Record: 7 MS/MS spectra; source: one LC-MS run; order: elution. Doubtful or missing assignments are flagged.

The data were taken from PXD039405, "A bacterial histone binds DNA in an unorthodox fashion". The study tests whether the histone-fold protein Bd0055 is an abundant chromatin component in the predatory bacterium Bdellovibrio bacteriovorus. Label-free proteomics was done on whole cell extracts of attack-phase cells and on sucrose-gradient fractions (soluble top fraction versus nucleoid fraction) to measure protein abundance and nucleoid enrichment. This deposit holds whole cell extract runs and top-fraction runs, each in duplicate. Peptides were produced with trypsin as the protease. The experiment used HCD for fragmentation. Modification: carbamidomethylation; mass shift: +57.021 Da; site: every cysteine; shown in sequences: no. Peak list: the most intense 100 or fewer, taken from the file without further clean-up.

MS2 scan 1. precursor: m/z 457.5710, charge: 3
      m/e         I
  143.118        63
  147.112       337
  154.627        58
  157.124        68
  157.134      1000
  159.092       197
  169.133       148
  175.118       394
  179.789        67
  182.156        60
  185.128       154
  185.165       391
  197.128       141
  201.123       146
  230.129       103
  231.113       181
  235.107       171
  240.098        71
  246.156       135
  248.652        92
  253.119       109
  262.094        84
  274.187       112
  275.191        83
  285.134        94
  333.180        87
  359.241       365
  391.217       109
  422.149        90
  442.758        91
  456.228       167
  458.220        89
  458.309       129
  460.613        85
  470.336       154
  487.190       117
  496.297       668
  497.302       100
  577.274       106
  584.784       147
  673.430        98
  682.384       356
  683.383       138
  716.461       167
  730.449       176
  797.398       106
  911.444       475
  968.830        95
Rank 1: ALQFNDWHIAR
Reliability: secure
Mods: none
Explained peaks: 175.118 = y1 | 246.156 = y2 | 359.241 = y3 | 496.297 = y4 | 248.652 = y4^2 | 797.398 = y6 | 911.444 = y7 | 185.128 = b2 | 333.180 = y5-17^2 | 584.784 = y9-18^2 | 157.134 = a2 | 159.092 = imm W | 497.302 = y4+i

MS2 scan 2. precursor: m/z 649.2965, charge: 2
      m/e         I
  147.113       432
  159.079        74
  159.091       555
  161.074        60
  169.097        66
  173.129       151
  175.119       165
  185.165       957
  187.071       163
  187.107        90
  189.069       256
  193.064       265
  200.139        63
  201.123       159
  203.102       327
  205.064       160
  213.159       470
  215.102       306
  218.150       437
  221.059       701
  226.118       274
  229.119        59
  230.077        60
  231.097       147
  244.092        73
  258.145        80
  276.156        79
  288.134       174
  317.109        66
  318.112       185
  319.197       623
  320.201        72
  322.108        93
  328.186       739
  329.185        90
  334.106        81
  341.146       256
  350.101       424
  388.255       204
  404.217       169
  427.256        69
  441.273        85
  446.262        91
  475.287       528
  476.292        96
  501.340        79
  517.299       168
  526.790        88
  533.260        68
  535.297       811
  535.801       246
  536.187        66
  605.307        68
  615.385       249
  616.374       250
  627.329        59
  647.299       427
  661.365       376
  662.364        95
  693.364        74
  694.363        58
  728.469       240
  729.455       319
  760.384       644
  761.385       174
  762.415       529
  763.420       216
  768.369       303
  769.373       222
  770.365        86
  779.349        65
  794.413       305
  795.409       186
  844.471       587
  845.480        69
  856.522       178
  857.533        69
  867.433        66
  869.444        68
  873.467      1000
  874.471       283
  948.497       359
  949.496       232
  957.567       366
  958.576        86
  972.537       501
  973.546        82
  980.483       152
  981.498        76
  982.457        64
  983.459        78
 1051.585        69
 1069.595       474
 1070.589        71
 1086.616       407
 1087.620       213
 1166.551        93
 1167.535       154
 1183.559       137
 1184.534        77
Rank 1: MGEW(+31.99)TWGVTAK
Reliability: favoured
Not ruled out: M(+31.99)GEWTWGVTAK (outside chance)
These differ only in where the modification sits.
Explained peaks (top candidate): 147.113 = y1 | 218.150 = y2 | 319.197 = y3 | 475.287 = y5 | 661.365 = y6 | 762.415 = y7 | 980.483 = y8 | 1166.551 = y10 | 189.069 = b2 | 318.112 = b3 | 200.139 = y2-18 | 201.123 = y2-17 | 161.074 = a2 | 258.145 = GVT internal | 159.091 = imm W | 320.201 = y3+i | 476.292 = y5+i | 662.364 = y6+i | 763.420 = y7+i

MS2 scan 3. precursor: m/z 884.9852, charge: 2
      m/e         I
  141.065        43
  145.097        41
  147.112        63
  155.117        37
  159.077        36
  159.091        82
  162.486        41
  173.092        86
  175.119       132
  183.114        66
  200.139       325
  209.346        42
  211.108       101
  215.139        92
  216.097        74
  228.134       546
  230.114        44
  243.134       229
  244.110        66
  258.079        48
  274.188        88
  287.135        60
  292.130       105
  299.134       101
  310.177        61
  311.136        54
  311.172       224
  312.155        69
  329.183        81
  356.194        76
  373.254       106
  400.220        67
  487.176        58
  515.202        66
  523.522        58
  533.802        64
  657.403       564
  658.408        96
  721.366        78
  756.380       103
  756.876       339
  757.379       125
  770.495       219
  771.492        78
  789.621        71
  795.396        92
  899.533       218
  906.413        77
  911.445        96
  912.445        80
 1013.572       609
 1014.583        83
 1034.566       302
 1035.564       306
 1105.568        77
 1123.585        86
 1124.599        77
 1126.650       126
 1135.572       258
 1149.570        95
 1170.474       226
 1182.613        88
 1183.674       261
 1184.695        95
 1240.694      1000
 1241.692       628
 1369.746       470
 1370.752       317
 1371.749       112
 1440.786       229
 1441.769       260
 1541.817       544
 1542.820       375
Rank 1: VQTAEGGLNEIGNIVVR
Reliability: secure
Mods: none
Explained peaks: 175.119 = y1 | 274.188 = y2 | 373.254 = y3 | 657.403 = y6 | 770.495 = y7 | 899.533 = y8 | 1013.572 = y9 | 1126.650 = y10 | 1183.674 = y11 | 1240.694 = y12 | 1369.746 = y13 | 1440.786 = y14 | 1541.817 = y15 | 228.134 = b2 | 329.183 = b3 | 400.220 = b4 | 756.380 = b8 | 211.108 = b2-17 | 311.172 = b3-18 | 312.155 = b3-17 | 200.139 = a2 | 145.097 = TA-28 internal | 173.092 = TA internal | 215.139 = EI-28 internal | 230.114 = QT internal | 243.134 = EI internal | 658.408 = y6+i | 771.492 = y7+i | 1014.583 = y9+i | 1241.692 = y12+i | 1370.752 = y13+i | 1371.749 = y13+2i | 1542.820 = y15+i

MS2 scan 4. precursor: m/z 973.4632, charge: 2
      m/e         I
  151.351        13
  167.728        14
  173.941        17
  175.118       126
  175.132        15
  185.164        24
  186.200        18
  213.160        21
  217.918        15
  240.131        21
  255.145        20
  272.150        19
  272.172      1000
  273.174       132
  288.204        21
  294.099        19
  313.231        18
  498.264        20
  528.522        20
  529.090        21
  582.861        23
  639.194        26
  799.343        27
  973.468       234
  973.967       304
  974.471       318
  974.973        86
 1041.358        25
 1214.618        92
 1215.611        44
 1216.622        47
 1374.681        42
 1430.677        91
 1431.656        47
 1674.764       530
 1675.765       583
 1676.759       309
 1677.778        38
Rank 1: no confident match

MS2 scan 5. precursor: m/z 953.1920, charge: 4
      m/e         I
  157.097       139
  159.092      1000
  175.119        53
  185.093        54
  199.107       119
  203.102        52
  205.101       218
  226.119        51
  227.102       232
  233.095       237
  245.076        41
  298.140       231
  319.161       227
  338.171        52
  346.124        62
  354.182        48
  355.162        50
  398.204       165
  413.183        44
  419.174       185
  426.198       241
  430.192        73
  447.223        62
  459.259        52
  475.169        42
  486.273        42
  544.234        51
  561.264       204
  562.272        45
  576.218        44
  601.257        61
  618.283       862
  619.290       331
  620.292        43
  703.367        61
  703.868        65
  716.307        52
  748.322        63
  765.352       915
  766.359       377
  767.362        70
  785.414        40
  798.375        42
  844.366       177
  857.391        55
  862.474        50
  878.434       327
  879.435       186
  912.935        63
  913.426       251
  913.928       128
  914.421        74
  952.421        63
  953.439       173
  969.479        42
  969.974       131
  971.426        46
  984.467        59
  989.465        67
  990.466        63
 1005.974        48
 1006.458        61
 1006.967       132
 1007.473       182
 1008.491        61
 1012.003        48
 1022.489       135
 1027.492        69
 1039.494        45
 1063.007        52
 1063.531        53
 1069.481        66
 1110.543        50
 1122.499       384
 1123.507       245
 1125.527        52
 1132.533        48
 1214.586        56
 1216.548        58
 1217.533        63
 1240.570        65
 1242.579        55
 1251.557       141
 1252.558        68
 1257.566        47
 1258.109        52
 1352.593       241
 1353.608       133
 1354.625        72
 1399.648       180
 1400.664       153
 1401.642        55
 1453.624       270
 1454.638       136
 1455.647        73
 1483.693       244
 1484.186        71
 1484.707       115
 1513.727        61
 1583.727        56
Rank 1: TMWPEAGAPGAFIAVDRN(+0.98)GDGQITTEDELFGNQGDK selected as M+1
Reliability: probable
Mods: deamidation on N18
Explained peaks: 319.161 = y3 | 447.223 = y4 | 561.264 = y5 | 618.283 = y6 | 765.352 = y7 | 878.434 = y8 | 1007.473 = y9 | 1122.499 = y10 | 1251.557 = y11 | 1352.593 = y12 | 1453.624 = y13 | 1240.570 = y23^2 | 233.095 = b2 | 419.174 = b3 | 716.307 = b6 | 844.366 = b8 | 1069.481 = b11 | 1216.548 = b12 | 1401.642 = b27^2 | 430.192 = y4-17 | 544.234 = y5-17 | 601.257 = y6-17 | 748.322 = y7-17 | 989.465 = y9-18 | 205.101 = a2 | 185.093 = TT-18 internal | 199.107 = PE-28 internal | 203.102 = TT internal | 226.119 = GAP internal | 227.102 = PE internal | 245.076 = ED internal | 298.140 = PEA internal | 346.124 = TED internal | 355.162 = PEAG internal | 413.183 = WPE internal | 426.198 = PEAGA internal | 475.169 = TEDE internal | 486.273 = PGAFI internal | 159.092 = imm W | 562.272 = y5+i | 619.290 = y6+i | 620.292 = y6+2i | 766.359 = y7+i | 767.362 = y7+2i | 879.435 = y8+i | 990.466 = y9-18+i | 1123.507 = y10+i | 1252.558 = y11+i | 1353.608 = y12+i | 1454.638 = y13+i | 1455.647 = y13+2i

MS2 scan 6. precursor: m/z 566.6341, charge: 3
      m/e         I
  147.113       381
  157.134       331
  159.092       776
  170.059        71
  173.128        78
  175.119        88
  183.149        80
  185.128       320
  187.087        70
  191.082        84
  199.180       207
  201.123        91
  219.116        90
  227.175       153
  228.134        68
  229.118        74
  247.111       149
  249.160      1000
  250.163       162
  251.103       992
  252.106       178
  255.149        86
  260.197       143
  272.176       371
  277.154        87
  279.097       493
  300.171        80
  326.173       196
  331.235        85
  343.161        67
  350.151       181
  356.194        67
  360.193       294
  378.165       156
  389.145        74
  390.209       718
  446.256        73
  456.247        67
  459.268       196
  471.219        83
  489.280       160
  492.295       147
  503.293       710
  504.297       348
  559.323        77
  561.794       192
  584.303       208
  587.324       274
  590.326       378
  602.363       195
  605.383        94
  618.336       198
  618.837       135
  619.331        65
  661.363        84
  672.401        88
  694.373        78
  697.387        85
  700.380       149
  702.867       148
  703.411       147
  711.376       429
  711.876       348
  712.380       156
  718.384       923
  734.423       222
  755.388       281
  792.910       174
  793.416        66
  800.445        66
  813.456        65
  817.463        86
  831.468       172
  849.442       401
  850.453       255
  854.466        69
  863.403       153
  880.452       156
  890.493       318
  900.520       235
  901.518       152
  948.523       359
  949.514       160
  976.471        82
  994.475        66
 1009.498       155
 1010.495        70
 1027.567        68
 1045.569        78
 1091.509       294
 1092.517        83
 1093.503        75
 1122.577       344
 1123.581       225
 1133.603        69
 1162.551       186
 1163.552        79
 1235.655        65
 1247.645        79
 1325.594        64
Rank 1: LYWLLEQGLNDAIK with a sodium ion in place of a proton (+21.982 Da) (unlocalised)
Reliability: probable
Explained peaks: 147.113 = y1 | 260.197 = y2 | 331.235 = y3 | 446.256 = y4 | 1009.498 = y9 | 1122.577 = y10 | 561.794 = y10^2 | 1235.655 = y11 | 618.336 = y11^2 | 711.376 = y12^2 | 792.910 = y13^2 | 277.154 = b2 | 702.867 = y12-17^2 | 249.160 = a2 | 343.161 = LND internal | 159.092 = imm W | 250.163 = a2+i | 618.837 = y11^2+i | 711.876 = y12^2+i | 712.380 = y12^2+2i | 793.416 = y13^2+i | 1010.495 = y9+i | 1123.581 = y10+i

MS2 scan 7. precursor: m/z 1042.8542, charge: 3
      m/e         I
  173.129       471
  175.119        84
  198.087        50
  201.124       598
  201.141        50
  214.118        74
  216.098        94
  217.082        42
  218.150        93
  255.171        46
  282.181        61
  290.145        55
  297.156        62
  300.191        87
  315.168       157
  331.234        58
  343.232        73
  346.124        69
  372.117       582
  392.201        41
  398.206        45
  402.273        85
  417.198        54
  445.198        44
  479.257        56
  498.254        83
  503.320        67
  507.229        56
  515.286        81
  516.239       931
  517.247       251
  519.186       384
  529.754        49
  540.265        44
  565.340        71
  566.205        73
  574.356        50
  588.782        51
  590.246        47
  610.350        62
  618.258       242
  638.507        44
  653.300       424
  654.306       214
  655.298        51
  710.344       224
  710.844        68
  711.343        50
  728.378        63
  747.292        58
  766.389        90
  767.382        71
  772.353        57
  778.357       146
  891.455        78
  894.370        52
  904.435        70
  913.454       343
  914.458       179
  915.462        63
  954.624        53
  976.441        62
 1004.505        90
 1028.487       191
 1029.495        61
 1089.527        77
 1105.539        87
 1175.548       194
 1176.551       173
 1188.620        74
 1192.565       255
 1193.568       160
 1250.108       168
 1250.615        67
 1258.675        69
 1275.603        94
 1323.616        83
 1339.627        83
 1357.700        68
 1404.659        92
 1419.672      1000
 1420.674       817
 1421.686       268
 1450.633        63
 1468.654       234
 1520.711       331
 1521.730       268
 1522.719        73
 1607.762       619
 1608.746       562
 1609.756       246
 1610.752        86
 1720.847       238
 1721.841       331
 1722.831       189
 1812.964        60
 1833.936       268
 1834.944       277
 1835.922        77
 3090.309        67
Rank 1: SLVNTLGYSEEVLLSTPFFDFIHPEDR selected as M+1
Reliability: secure
Mods: none
Explained peaks: 175.119 = y1 | 290.145 = y2 | 516.239 = y4 | 653.300 = y5 | 766.389 = y6 | 913.454 = y7 | 1028.487 = y8 | 1175.548 = y9 | 1419.672 = y11 | 710.344 = y11^2 | 1520.711 = y12 | 1607.762 = y13 | 1720.847 = y14 | 1833.936 = y15 | 201.124 = b2 | 300.191 = b3 | 515.286 = b5 | 1404.659 = y24-18^2 | 282.181 = b3-18 | 498.254 = b5-17 | 610.350 = b6-18 | 1275.603 = b12-17 | 173.129 = a2 | 198.087 = NT-18 internal | 214.118 = VN internal | 216.098 = NT internal | 217.082 = SE internal | 297.156 = VNT-18 internal | 315.168 = VNT internal | 346.124 = SEE internal | 392.201 = PFF internal | 767.382 = PFFDFI internal | 654.306 = y5+i | 710.844 = y11^2+i | 711.343 = y11^2+2i | 914.458 = y7+i | 915.462 = y7+2i | 1029.495 = y8+i | 1176.551 = y9+i | 1420.674 = y11+i | 1421.686 = y11+2i | 1721.841 = y14+i | 1722.831 = y14+2i | 1834.944 = y15+i